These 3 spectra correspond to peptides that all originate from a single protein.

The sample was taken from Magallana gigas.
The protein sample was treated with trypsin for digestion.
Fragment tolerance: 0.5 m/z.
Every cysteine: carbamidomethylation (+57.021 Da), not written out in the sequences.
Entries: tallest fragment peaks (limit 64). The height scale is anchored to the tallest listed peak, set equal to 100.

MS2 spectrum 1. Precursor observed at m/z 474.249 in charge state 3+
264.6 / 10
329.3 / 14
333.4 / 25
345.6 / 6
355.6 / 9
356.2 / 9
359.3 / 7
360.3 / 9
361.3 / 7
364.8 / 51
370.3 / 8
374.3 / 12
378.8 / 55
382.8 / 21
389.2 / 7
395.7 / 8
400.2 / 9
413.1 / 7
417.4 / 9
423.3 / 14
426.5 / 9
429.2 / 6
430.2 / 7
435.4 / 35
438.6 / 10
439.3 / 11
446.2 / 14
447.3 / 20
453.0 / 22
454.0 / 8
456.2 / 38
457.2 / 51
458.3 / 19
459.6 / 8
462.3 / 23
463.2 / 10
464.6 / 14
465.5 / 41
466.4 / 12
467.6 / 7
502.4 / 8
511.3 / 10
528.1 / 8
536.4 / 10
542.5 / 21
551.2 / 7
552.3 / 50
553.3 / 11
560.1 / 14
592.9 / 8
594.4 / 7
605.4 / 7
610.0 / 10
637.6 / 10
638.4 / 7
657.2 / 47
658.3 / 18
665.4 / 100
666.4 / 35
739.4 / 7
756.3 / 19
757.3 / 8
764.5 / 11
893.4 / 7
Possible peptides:
1. DGNLQEVLEYLK: 99%
Peak annotations: 665.4 y5; 378.8 b7(2+); 552.3 y4; 657.2 b6; 435.4 b8(2+); 666.4 y5 13C; 382.8 y6(2+); 447.3 y7(2+); 756.3 b7; 658.3 b6 13C; 329.3 b6(2+); 423.3 y3; 553.3 y4 13C; 764.5 y6; 511.3 y8(2+); 400.2 b4; 757.3 b7 13C; 502.4 y8-H2O(2+); 893.4 y7

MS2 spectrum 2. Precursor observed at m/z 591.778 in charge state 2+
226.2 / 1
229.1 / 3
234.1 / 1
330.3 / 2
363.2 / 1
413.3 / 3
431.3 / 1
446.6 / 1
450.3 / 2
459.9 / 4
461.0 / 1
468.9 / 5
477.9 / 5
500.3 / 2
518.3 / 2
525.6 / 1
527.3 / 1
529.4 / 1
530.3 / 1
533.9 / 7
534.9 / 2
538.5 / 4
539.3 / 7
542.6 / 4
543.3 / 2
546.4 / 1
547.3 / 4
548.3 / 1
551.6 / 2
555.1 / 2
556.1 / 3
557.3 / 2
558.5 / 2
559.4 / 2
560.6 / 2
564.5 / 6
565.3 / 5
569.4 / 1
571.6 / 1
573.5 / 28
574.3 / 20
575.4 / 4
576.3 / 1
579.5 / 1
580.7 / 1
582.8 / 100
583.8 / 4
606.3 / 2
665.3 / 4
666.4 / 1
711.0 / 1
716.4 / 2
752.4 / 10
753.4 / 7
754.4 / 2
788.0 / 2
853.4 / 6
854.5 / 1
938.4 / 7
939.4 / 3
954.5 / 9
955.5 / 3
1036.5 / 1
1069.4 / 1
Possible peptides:
1. LDTTSTNSESK: 99%
Peak annotations: 582.8 precursor-H2O(2+); 752.4 y7; 954.5 y9; 853.4 y8; 477.9 y9(2+); 665.3 y6; 547.3 y5-NH3; 413.3 b4-H2O; 955.5 y9 13C; 229.1 b2; 330.3 b3; 518.3 b5; 548.3 y5-NH3 13C; 666.4 y6 13C; 854.5 y8 13C

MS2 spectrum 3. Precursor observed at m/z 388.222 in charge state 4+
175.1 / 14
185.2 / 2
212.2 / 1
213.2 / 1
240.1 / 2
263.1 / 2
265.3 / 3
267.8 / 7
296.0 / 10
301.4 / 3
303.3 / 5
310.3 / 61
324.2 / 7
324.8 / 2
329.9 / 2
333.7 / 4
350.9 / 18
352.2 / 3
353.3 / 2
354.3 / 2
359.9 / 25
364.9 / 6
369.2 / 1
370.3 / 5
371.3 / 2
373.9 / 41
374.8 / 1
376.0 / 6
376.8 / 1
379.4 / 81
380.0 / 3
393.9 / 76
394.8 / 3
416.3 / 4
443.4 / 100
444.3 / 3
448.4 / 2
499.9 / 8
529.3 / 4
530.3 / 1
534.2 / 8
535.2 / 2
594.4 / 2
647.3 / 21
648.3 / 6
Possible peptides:
1. EGHIDIVQELLKR: 99%
Peak annotations: 443.4 y7(2+); 393.9 y6(2+); 373.9 b7-H2O(2+); 647.3 b6-H2O; 175.1 y1; 296.0 y7(3+) or a3; 534.2 b5-H2O; 499.9 y8(2+); 648.3 b6-H2O 13C; 303.3 y2; 416.3 y3; 529.3 y4; 535.2 b5-H2O 13C; 530.3 y4 13C

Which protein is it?
Ankyrin-2 (CGI_10019530, K1Q086).